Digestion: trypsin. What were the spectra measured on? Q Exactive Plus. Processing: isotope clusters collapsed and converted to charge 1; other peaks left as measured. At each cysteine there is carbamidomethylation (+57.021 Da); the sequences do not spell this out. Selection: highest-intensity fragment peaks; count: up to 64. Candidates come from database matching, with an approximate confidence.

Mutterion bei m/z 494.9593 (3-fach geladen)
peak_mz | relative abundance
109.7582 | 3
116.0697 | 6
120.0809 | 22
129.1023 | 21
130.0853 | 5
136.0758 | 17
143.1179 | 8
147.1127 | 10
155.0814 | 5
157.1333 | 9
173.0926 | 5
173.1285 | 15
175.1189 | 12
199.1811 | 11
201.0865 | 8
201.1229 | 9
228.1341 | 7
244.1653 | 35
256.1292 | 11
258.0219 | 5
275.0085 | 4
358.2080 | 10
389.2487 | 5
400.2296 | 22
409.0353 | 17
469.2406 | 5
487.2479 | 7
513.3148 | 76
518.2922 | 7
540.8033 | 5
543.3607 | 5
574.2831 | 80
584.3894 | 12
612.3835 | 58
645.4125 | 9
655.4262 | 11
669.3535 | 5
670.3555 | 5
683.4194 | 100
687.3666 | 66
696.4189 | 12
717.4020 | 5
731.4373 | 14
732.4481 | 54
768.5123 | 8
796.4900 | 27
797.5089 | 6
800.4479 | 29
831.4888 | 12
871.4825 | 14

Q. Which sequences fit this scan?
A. RATAIVAILSENPK
Confidence: firm, 99%

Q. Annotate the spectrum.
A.
| m/z | ion |
|---|---|
| 147.1127 | y1 +K |
| 244.1653 | y2 +P |
| 358.2080 | y3 +N |
| 487.2479 | y4 +E |
| 574.2831 | y5 +S |
| 687.3666 | y6 +L |
| 800.4479 | y7 +I |
| 871.4825 | y8 +A |
| 400.2296 | b4 |
| 513.3148 | b5 +I |
| 612.3835 | b6 +V |
| 683.4194 | b7 +A |
| 129.1023 | y1-H2O |
| 130.0853 | y1-NH3 |
| 469.2406 | y4-H2O |
| 669.3535 | y6-H2O |
| 584.3894 | a6 |
| 655.4262 | a7 |
| 155.0814 | AT-H2O internal |
| 173.0926 | AT internal |
| 173.1285 | LS-CO internal |
| 201.1229 | LS internal |

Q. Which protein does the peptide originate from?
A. Chemotaxis protein MotB (SAMN05444388_10823, A0A1M6PAU9), residues 250 to 263.

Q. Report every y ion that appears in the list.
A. y1, y2, y3, y4, y5, y6, y7 and y8.

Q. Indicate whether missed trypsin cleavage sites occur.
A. Missed cleavages: 1; C-terminal to R1.

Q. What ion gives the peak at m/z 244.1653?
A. You are looking at y2 at m/z 244.1653, which corresponds to the last 2 residues (PK), charge 1+.